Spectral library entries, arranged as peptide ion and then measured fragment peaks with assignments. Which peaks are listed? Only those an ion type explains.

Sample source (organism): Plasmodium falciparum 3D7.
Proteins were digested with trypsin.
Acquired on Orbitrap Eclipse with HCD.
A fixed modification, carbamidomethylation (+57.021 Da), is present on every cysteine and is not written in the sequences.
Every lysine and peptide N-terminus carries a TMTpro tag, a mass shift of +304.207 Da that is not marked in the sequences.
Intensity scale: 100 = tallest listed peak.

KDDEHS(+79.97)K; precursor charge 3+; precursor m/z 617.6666
- [305.215,100.0] = intact tag
- [520.342,88.3] = y2-H3PO4
- [451.321,86.2] = y1
- [484.290,73.6] = b3++
- [657.401,56.7] = y3-H3PO4
- [585.009,51.7] = prec-H3PO4+++
- [110.071,43.7] = Imm-H
- [426.777,40.6] = b2++
- [786.445,40.2] = y4-H3PO4
- [967.571,32.6] = b3
- [549.313,29.9] = b4++ isotope
- [901.471,29.4] = y5-H3PO4
- [652.352,27.7] = b6-H3PO4++ isotope
- [1016.500,24.3] = y6-H3PO4
- [548.811,22.8] = b4++
- [852.546,22.6] = b2
- [651.854,20.4] = b6-H3PO4++
Probability correct: 99%

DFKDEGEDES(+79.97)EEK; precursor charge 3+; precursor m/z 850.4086
- [451.320,100.0] = y1
- [305.215,96.5] = intact tag
- [420.242,66.1] = b1
- [907.469,24.3] = y5-H3PO4
- [557.824,24.2] = b4++
- [580.364,22.3] = y2
- [1338.611,21.3] = y9-H3PO4 isotope
- [778.428,21.1] = y4-H3PO4
- [772.890,18.9] = b8++
- [1337.602,18.3] = y9-H3PO4
- [1114.636,12.8] = b4
- [567.310,12.8] = b2
- [709.407,12.3] = y3
- [622.344,12.0] = b5++
- [817.754,10.5] = prec-H3PO4+++
- [691.394,9.8] = y3-H2O
Probability correct: 99%